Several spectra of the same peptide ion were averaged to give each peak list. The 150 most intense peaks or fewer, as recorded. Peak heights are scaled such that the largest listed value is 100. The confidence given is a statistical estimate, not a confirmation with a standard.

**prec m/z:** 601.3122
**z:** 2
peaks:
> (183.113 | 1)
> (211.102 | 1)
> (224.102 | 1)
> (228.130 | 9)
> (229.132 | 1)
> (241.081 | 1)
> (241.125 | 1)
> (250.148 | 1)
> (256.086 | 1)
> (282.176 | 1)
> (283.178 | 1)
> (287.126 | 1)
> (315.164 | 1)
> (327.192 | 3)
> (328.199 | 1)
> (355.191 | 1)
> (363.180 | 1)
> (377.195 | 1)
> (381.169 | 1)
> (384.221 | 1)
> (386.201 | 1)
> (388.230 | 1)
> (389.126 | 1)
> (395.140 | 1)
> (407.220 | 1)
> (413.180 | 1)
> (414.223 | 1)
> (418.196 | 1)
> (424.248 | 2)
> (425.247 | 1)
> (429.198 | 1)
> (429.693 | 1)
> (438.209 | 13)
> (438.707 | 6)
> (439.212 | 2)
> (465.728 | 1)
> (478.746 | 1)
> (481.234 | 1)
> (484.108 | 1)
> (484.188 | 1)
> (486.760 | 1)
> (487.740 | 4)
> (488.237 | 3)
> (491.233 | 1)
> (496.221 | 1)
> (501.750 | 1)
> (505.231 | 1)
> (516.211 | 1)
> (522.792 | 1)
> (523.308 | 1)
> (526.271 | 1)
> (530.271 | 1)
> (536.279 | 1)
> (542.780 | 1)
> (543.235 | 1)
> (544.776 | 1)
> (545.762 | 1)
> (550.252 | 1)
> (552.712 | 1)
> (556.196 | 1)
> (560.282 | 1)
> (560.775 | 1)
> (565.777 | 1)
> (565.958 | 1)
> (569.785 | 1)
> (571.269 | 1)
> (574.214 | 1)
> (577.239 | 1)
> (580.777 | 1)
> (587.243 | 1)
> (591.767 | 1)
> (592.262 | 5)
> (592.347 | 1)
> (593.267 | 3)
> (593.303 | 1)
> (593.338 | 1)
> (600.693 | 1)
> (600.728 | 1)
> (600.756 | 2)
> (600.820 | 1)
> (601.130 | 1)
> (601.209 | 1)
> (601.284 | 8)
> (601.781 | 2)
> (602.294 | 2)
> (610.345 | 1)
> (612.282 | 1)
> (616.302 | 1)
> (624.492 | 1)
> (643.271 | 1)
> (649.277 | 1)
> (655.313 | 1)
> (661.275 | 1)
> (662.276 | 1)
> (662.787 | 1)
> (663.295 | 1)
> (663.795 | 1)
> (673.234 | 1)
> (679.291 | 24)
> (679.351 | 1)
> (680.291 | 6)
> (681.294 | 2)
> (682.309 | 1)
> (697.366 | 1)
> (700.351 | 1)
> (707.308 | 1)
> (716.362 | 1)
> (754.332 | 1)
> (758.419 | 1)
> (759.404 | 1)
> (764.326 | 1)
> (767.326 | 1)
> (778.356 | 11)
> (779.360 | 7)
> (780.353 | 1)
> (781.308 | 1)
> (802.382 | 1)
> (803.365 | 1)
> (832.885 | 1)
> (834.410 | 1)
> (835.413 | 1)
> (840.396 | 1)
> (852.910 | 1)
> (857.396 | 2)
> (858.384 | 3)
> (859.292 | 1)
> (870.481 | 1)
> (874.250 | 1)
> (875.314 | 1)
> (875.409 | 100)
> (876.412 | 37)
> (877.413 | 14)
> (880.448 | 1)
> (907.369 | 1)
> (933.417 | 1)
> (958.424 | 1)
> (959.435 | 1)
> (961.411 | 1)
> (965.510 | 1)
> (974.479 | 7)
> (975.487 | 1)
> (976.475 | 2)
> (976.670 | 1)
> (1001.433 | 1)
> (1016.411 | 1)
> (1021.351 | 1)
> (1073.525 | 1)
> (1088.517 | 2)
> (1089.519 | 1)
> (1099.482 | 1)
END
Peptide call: LNVPVSSSGGER, probability 0.99
Molecular formula: C49H84N16O19
Explained intensity: 77%
Bond coverage: 8 of 11
Labelled peaks:
- 211.10: b2-NH3
- 228.13: b2
- 229.13: b2 iso1
- 287.13: y2-NH3
- 327.19: b3
- 328.20: b3 iso1
- 381.17: y8-NH3++
- 407.22: b4-NH3
- 418.20: y4
- 424.25: b4
- 425.25: b4 iso1
- 429.20: y9-H2O++
- 429.69: y9-NH3++
- 438.21: y9++
- 438.71: y9++ iso1
- 439.21: y9++ iso2
- 487.74: y10++
- 488.24: y10++ iso1
- 505.23: y5
- 523.31: b5
- 592.26: y6
- 592.35: b6-H2O
- 593.27: y6 iso1
- 610.35: b6
- 661.28: y7-H2O
- 662.28: y7-H2O iso1
- 679.29: y7
- 680.29: y7 iso1
- 681.29: y7 iso2
- 697.37: b7
- 778.36: y8
- 779.36: y8 iso1
- 780.35: y8 iso2
- 857.40: y9-H2O
- 858.38: y9-NH3
- 875.41: y9
- 876.41: y9 iso1
- 877.41: y9 iso2
- 880.45: b10-H2O
- 974.48: y10
- 975.49: y10 iso1
- 1088.52: y11
- 1089.52: y11 iso1

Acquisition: Material from Zea mays was analysed. Spectra were acquired by CID fragmentation.